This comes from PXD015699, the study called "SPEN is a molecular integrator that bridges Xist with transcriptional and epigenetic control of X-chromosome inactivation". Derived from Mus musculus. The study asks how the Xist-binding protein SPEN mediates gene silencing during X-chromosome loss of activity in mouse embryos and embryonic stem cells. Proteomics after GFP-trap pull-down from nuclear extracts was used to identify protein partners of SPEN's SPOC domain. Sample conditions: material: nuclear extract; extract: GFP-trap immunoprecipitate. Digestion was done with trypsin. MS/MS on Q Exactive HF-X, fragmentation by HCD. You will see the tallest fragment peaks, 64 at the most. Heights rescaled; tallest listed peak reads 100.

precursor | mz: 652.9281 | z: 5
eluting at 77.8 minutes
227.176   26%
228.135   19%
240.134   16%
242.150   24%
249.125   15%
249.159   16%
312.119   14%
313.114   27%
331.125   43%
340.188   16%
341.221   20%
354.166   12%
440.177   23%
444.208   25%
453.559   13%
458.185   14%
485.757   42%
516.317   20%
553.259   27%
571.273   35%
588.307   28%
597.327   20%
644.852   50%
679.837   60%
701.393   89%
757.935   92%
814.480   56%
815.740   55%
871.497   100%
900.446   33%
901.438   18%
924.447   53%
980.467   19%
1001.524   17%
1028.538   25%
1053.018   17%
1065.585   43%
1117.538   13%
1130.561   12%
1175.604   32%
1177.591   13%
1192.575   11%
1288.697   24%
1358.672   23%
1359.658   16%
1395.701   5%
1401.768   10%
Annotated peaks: 1001.52 y7; 1130.56 y8 +E; 1358.67 y10 +PM; 679.84 y10^2; 453.56 y10^3; 924.45 y15^2; 1053.02 y17^2 +KE; 1117.54 y18^2 +E; 458.19 b4; 571.27 b5 +L; 980.47 y16-17^2; 312.12 b3-18; 440.18 b4-18; 553.26 b5-18; 1395.70 b12-18; 340.19 PLE internal; 597.33 PLEKE internal
Peptide: EAEQLVFPLEKEPSSFAPMEHVFREWK
Assignment confidence: highly likely
Formula: C151H222N36O43S
Precursor error: +0.9 ppm
Share of listed intensity explained: 28%
Backbone bonds with an ion: 8 of 26
From protein: U3 small nucleolar RNA-associated protein 14 homolog A (Utp14a, Q640M1)
Residues the ladder does not order: E1-Q4, V6-L9, K11-E12, P13-A17, P18-M19, H21-K27
Likely interfering peptide: DTNLLILFKEDYFAKK (3+, m/z 653.36): 331.13 b3; 444.21 b4; 900.45 y7; 1028.54 y8; 1175.60 y9; 1288.70 y10; 1401.77 y11